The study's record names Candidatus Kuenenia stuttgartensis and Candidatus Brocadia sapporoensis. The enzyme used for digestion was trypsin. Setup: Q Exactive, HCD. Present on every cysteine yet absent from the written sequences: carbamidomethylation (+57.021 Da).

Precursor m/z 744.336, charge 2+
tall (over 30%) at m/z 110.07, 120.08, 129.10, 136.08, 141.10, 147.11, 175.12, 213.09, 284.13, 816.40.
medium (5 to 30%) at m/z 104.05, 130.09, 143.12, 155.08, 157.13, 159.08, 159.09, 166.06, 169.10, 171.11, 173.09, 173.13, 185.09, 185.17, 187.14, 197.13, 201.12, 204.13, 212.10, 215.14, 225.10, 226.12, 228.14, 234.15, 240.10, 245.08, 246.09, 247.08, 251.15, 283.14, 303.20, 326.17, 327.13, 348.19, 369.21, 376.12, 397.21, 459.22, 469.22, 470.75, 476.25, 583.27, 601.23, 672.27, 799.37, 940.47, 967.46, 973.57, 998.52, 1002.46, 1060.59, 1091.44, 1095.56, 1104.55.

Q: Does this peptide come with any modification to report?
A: No modifications to list.

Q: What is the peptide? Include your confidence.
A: APDLCDPGWQNSK [99%]

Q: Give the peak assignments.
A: 129.10 -> y1-H2O; 816.40 -> y7; 284.13 -> b3; 147.11 -> y1; 141.10 -> a2; 130.09 -> y1-NH3; 169.10 -> b2; 326.17 -> internal-PDL; 369.21 -> a4; 601.23 -> internal-PDLCD; 469.22 -> internal-PGWQ; 159.09 -> imm W; 799.37 -> y7-NH3; 348.19 -> y3; 459.22 -> y4-NH3; 397.21 -> b4; 234.15 -> y2; 672.27 -> b6; 583.27 -> internal-PGWQN; 476.25 -> y4

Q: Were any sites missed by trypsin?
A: None present.

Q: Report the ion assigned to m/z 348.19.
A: At m/z 348.19 the ion is y3, which denotes the last 3 residues (NSK), charge 1+.

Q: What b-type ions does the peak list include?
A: b2, b3, b4 and b6.

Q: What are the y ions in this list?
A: y1, y2, y3, y4 and y7.